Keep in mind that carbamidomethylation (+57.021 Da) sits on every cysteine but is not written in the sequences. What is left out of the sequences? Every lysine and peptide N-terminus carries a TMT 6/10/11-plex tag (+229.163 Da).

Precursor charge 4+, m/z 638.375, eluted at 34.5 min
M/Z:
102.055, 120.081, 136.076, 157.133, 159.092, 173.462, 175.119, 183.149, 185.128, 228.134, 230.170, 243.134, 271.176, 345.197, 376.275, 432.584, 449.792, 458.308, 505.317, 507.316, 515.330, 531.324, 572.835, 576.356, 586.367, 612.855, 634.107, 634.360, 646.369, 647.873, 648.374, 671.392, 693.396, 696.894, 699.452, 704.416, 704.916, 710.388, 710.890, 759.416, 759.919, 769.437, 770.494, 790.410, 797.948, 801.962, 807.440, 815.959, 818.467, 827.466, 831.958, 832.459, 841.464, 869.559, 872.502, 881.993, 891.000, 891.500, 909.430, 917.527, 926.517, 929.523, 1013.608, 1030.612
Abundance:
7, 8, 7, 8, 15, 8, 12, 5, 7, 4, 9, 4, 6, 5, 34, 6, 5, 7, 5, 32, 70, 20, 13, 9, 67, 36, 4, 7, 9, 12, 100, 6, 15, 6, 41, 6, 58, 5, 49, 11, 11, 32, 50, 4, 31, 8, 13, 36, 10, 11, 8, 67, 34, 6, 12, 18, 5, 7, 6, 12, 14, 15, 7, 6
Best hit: DKPVYYALEGSVAIAGAVIR
Reliability: 0.99
Close rivals: none
Elemental formula: C112[13C]8H194N26[15N]2O32; Explained intensity: 64%; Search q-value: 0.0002; Observed mass: 2549.471 Da; Order not shown by the fragments: K2-V4, A17-I19
Fragment assignments:
648.374	b7^2+
515.330	y5
586.367	y6
832.459	b11-H2O^2+
704.916	b8^2+
770.494	y8
699.452	y7
612.855	b6^2+
841.464	b11^2+
769.437	b9^2+
797.948	b10^2+
531.324	b5^2+
881.993	b12-H2O^2+
926.517	b13^2+
175.119	y1
230.170	intact tag
157.133	AL-CO internal
136.076	imm(Y)
102.055	imm(E)
891.500	b12^2+ isotope
458.308	y4
1013.608	y11
185.128	AL internal
271.176	y2-NH3
869.559	y9
449.792	b4^2+
891.000	b12^2+
345.197	b1
228.134	GAV internal
243.134	LE internal

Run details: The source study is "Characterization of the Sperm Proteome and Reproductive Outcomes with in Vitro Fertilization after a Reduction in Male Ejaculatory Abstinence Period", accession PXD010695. The sample under study is from Homo sapiens. The study asks why semen from a short ejaculatory abstinence gives better sperm quality and IVF outcomes. Normal men gave a semen sample after 3–7 days of abstinence and a second one after 1–3 hours, and sperm proteomes and protein lysine modifications were compared between the two abstinence periods. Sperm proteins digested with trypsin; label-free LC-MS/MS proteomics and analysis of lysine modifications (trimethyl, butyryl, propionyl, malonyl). Experimental condition: material: sperm from semen; clinical group: normal. enzyme=trypsin. The instrument in this experiment was Orbitrap Fusion; ions were fragmented by HCD.